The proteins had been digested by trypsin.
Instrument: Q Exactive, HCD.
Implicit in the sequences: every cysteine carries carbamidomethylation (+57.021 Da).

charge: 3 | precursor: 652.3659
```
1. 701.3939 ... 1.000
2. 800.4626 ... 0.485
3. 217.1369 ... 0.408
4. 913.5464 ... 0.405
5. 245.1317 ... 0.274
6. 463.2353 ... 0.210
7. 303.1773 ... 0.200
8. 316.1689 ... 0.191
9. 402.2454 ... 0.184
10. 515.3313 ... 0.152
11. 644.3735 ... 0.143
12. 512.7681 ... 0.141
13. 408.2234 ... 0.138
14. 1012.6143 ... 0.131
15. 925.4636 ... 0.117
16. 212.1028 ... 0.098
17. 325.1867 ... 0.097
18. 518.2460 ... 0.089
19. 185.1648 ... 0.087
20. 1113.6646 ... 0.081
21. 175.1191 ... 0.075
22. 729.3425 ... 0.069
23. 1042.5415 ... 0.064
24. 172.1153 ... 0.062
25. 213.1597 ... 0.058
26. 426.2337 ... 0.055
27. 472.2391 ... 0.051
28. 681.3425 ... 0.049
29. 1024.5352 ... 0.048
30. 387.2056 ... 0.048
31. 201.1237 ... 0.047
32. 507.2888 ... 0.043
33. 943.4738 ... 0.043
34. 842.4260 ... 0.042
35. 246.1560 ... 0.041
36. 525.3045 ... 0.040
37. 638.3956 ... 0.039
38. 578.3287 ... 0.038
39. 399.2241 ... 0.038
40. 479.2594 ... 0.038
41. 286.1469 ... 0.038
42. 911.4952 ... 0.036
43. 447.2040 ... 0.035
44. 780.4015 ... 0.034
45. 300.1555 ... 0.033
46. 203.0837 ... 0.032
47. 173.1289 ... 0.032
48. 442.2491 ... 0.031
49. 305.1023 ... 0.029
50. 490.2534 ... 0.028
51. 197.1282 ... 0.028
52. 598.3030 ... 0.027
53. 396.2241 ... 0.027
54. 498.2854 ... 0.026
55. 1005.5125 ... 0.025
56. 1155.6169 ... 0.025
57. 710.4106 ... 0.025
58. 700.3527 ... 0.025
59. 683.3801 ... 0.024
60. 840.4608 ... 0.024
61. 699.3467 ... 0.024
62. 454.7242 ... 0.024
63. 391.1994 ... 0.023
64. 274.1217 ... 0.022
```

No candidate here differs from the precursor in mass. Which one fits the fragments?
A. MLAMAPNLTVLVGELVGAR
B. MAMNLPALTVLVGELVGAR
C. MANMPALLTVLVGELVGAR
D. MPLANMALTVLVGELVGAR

(A)
A count of matched b and y ions gives 19 for A, 17 for B, 17 for C and 16 for D.

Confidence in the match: 99%
Assigned peaks:
| m/z | ion |
|---|---|
| 175.12 | y1 |
| 246.16 | y2 |
| 303.18 | y3 |
| 402.25 | y4 |
| 515.33 | y5 |
| 644.37 | y6 |
| 701.39 | y7 |
| 800.46 | y8 |
| 913.55 | y9 |
| 1012.61 | y10 |
| 1113.66 | y11 |
| 245.13 | b2 |
| 316.17 | b3 |
| 518.25 | b5 |
| 729.34 | b7 |
| 842.43 | b8 |
| 943.47 | b9 |
| 1042.54 | b10 |
| 1155.62 | b11 |
| 683.38 | y7-H2O |
| 925.46 | b9-H2O |
| 1024.54 | b10-H2O |
| 217.14 | a2 |
| 490.25 | a5 |
| 173.13 | int TV-CO |
| 185.16 | int VL-CO |
| 201.12 | int TV |
| 203.08 | int AM |
| 212.10 | int PN |
| 213.16 | int VL |
| 274.12 | int AMA |
| 300.16 | int GEL |
| 325.19 | int PNL |
| 387.21 | int LAMA |
| 396.22 | int APNL |
| 399.22 | int LVGE |
| 426.23 | int PNLT |
| 525.30 | int PNLTV |